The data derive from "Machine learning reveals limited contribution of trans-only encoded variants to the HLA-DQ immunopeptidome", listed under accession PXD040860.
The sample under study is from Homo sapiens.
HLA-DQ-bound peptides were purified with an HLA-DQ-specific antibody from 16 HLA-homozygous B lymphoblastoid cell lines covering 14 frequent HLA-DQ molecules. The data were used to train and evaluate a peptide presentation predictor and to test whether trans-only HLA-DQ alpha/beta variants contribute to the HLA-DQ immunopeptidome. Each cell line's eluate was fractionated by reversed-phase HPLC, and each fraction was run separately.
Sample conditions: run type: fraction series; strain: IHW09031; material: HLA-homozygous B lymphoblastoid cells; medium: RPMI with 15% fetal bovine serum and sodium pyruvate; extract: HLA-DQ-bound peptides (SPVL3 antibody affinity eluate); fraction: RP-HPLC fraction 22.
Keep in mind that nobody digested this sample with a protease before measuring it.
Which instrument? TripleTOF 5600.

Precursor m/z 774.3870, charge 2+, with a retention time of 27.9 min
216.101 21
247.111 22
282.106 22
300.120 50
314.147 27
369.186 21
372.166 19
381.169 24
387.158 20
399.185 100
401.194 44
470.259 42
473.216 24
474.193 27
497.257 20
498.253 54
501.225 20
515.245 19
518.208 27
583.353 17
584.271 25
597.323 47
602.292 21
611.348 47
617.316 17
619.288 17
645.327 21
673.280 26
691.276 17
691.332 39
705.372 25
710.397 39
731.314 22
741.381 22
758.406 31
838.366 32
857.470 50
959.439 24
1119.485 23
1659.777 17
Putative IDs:
1. VPSDVVIFPSSDSQA, 0.90
Mods: none; Error: +5.1 ppm; Cleavages seen: 5 of 14; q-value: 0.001; Source protein: Lysosomal alpha-mannosidase (MAN2B1, O00754); Organism: Homo sapiens; Order taken from the database: V1-D4, P9-A15
Assignments: 691.276: y7, 838.366: y8, 399.185: b4, 498.253: b5, 597.323: b6, 710.397: b7, 857.470: b8, 673.280: y7-H2O, 381.169: b4-H2O, 470.259: a5